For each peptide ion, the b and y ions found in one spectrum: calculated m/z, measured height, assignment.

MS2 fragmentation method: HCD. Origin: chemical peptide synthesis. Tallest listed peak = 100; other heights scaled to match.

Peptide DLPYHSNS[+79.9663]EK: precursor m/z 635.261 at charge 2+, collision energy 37
147.113	100	y1
229.118	71	b2
276.155	48	y2
326.171	35	b3
391.147	11	y6²⁺
521.206	34	y8²⁺
557.197	6	y4
577.748	8	y9²⁺
626.293	13	b5
644.229	38	y5
781.288	55	y6
1041.404	25	y8

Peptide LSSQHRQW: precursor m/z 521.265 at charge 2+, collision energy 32
201.123	26	b2
205.097	7	y1
277.140	3	b5²⁺
313.662	10	y4²⁺
377.691	4	y5²⁺
419.220	22	b7²⁺
421.207	55	y6²⁺
464.723	89	y7²⁺
489.257	36	y3
626.316	75	y4
709.374	8	b6
754.374	32	y5
837.433	7	b7
841.406	100	y6
928.438	51	y7

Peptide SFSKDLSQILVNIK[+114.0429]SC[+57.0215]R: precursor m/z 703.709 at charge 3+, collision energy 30
175.119	7	y1
235.108	11	b2
335.150	6	y2
389.205	5	y5²⁺
422.182	28	y3
446.227	10	y6²⁺
447.222	15	b8²⁺
495.761	17	y7²⁺
503.764	27	b9²⁺
552.303	11	y8²⁺
560.306	18	b10²⁺
609.840	4	b11²⁺
664.320	48	y4
666.862	4	b12²⁺
678.346	9	b6
723.404	5	b13²⁺
765.378	5	b7
777.404	27	y5
891.447	100	y6
893.436	68	b8
938.009	10	y15²⁺
990.515	65	y7
1006.520	49	b9
1103.599	26	y8
1119.604	19	b10
1216.683	5	y9
1218.673	6	b11

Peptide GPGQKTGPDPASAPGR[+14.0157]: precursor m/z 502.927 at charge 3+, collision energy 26
155.081	10	b2
172.108	5	y3²⁺
189.135	2	y1
212.103	3	b3
335.188	79	y7²⁺
340.162	9	b4
343.209	35	y3
414.246	19	y4
419.706	32	b9²⁺
441.227	4	y9²⁺
468.233	15	b10²⁺
469.738	2	y10²⁺
501.278	100	y5
503.751	24	b11²⁺
520.262	2	y11²⁺
547.267	7	b12²⁺
569.304	4	b6
572.315	29	y6
582.786	5	b13²⁺
584.309	12	y12²⁺
626.326	6	b7
648.339	5	y13²⁺
669.368	47	y7
676.849	39	y14²⁺
723.378	1	b8
784.395	5	y8
838.405	52	b9
938.469	2	y10
1006.495	3	b11
1039.517	2	y11
1164.564	1	b13

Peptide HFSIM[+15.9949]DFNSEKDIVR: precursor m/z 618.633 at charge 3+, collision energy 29
175.119	33	y1
274.187	8	y2
285.135	100	b2
315.700	6	y5²⁺
316.647	10	b5²⁺
372.167	12	b3
374.160	8	b6²⁺
387.271	35	y3
423.738	17	y7²⁺
480.759	15	y8²⁺
485.251	19	b4
502.298	42	y4
548.232	2	b9²⁺
554.293	50	y9²⁺
611.807	15	y10²⁺
630.393	40	y5
632.286	12	b5
685.324	25	y11²⁺
734.314	10	b12²⁺
741.867	19	y12²⁺
747.313	52	b6
759.436	23	y6
785.383	85	y13²⁺
790.856	2	b13²⁺
846.468	46	y7
858.917	50	y14²⁺
894.381	10	b7
960.511	40	y8
1008.424	6	b8
1107.579	12	y9
1222.606	12	y10

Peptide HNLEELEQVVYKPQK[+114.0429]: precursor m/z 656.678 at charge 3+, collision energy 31
131.081	2	y1²⁺
252.109	10	b2
261.156	17	y1
312.143	3	b5²⁺
365.193	6	b3
368.685	10	b6²⁺
389.214	4	y2
433.206	27	b7²⁺
438.751	5	y6²⁺
486.267	100	y3
488.285	3	y7²⁺
494.236	13	b4
497.235	8	b8²⁺
546.770	8	b9²⁺
614.362	29	y4
623.278	58	b5
736.362	66	b6
777.425	72	y5
854.439	2	b14²⁺
865.405	47	b7
876.494	74	y6
975.562	26	y7
993.464	60	b8
1092.532	20	b9
1103.621	5	y8
1191.600	5	b10

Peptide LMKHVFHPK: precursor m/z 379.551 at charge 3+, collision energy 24
147.113	12	y1
244.166	48	y2
314.184	15	y5²⁺
382.714	45	y6²⁺
446.761	35	y7²⁺
447.244	37	b7²⁺
512.281	100	y8²⁺
528.293	19	y4
627.361	17	y5
764.420	17	y6

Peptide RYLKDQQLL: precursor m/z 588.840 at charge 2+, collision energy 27
245.186	11	y2
402.722	11	b6²⁺
433.256	33	b3
466.751	22	b7²⁺
523.293	100	b8²⁺
561.351	17	b4
676.378	17	b5
804.436	11	b6
932.495	11	b7

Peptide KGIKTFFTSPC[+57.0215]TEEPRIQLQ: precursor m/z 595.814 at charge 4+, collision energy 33
147.076	100	y1
186.124	1	b2
214.155	1	b4²⁺
260.160	25	y2
299.208	7	b3
377.732	4	y6²⁺
411.747	2	b7²⁺
427.303	5	b4
462.271	3	b8²⁺
505.787	21	b9²⁺
528.350	2	b5
554.313	8	b10²⁺
627.317	3	b16³⁺
634.329	8	b11²⁺
657.404	2	y5
665.012	2	b17³⁺
675.419	3	b6
684.853	6	b12²⁺
707.698	5	b18³⁺
749.374	4	b13²⁺
754.457	46	y6
813.895	3	b14²⁺
822.487	6	b7
883.500	10	y7
923.535	6	b8
997.014	3	b17²⁺
1010.567	21	b9
1012.542	7	y8
1061.043	12	b18²⁺

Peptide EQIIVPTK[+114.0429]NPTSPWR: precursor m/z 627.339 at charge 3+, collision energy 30
175.119	3	y1
258.108	21	b2
371.193	10	b3
372.195	9	y6²⁺
458.251	10	y3
484.277	5	b4
545.283	10	y4
550.286	4	y8²⁺
583.345	3	b5
600.810	3	y9²⁺
646.331	6	y5
649.336	100	y10²⁺
698.870	30	y11²⁺
743.383	39	y6
755.412	2	y12²⁺
857.426	17	y7
1099.564	3	y8
1200.612	2	y9
1297.665	9	y10

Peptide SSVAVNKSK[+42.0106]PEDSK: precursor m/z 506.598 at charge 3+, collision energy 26
147.113	1	y1
175.071	13	b2
234.145	14	y2
274.140	7	b3
288.137	3	y5²⁺
345.177	5	b4
349.172	1	y3
480.753	3	y8²⁺
537.775	17	y9²⁺
575.267	16	y5
587.309	37	y10²⁺
622.828	100	y11²⁺
672.362	48	y12²⁺
715.878	6	y13²⁺
745.373	2	y6
832.405	8	y7
960.500	2	y8
1074.543	2	y9